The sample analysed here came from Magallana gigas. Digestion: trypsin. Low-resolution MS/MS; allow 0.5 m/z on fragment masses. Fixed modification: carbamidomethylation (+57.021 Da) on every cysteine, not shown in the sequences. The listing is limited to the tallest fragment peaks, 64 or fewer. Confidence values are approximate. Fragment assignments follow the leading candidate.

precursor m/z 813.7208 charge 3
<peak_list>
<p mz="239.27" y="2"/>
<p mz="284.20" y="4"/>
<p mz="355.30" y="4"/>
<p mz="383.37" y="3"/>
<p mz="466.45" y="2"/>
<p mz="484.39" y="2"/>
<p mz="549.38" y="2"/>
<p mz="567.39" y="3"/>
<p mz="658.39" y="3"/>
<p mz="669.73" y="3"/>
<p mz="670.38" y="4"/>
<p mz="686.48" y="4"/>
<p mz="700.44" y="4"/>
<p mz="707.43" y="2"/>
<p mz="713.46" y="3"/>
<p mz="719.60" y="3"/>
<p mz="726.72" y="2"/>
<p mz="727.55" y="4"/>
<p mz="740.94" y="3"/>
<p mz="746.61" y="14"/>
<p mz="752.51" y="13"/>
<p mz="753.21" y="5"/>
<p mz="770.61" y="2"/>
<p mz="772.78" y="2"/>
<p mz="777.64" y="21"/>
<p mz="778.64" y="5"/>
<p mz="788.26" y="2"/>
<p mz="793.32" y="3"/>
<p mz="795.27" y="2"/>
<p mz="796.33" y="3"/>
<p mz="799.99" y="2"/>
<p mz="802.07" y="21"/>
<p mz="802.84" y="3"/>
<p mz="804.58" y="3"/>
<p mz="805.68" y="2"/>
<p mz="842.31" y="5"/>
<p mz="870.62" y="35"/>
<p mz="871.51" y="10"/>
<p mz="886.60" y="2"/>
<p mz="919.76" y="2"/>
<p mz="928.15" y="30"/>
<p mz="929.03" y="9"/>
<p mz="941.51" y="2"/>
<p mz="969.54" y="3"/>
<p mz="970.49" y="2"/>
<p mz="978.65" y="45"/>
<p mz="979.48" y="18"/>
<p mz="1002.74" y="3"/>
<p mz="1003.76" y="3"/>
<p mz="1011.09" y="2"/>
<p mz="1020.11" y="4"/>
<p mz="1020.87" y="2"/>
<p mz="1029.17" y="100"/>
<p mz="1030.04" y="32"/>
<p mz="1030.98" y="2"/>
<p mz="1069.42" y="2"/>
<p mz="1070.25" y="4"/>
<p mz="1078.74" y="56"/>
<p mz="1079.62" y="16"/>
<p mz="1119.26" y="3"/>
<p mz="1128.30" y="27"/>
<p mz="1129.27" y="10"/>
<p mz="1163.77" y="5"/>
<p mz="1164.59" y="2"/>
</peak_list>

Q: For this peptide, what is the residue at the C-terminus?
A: Lysine [K].

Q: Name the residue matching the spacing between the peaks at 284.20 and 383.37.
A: The residue matching the gap of 99.17 is valine (V), residue mass 99.07.

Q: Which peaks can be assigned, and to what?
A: 669.73 [y13++], 777.64 [y15++], 870.62 [y17++], 928.15 [y18++], 978.65 [y19++], 1029.17 [y20++], 1078.74 [y21++], 1128.30 [y22++], 752.51 [y22+++], 1163.77 [y23++], 284.20 [b3], 383.37 [b4], 700.44 [b7], 886.60 [b9], 793.32 [b17++], 746.61 [y22-H2O+++], 567.39 [b6-H2O]

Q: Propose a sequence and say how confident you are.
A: IAVVTTDGETNPGGADSYTKEEGK
Estimated probability: 0.99
Runners-up: -

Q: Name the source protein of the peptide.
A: Collagen alpha-6(VI) chain (CGI_10022004, K1Q9Z2), residues 421 to 444 (other genes whose proteins hold it: 6).

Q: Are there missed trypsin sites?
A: The number of missed sites is 1: after K20.

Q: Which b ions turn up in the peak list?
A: b3, b4, b7, b9 and b17.